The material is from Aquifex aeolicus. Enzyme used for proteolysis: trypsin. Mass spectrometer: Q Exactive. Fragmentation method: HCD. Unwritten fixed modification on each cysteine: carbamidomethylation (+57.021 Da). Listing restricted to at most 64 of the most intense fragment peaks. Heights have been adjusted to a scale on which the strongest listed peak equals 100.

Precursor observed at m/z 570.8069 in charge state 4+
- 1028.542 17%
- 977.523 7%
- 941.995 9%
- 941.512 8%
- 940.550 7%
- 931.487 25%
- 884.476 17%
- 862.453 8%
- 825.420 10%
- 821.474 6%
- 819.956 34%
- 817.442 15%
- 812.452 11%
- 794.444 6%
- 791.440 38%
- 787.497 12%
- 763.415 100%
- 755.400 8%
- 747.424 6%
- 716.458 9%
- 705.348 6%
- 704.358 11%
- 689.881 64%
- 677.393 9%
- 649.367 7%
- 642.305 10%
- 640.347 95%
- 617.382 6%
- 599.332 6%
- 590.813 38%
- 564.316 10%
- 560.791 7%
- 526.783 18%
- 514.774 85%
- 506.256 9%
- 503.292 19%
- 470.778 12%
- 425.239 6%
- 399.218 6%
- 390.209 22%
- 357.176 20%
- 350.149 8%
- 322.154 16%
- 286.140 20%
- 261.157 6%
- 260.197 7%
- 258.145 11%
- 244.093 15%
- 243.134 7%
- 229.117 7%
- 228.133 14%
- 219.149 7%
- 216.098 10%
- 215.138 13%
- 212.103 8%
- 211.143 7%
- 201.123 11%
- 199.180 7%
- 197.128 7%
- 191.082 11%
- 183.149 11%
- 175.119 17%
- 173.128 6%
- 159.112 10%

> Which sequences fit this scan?
  DGILNELFVVQARPETVHSR (confidence 99%)

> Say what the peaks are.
{"173.128": "int TV-CO", "175.119": "y1+", "201.123": "int TV", "215.138": "int EL-CO", "216.098": "int NE-CO", "228.133": "int LN", "243.134": "int EL", "244.093": "int NE", "258.145": "a3+", "261.157": "int LF", "286.140": "b3+", "357.176": "int LNE", "526.783": "y9++", "590.813": "y10++", "599.332": "y5+", "640.347": "y11++", "642.305": "b6+", "689.881": "y12++", "755.400": "b7+", "763.415": "y13++", "819.956": "y14++", "825.420": "y7+", "884.476": "y15++", "941.512": "b17++"}

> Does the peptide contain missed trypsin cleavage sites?
No missed cleavages.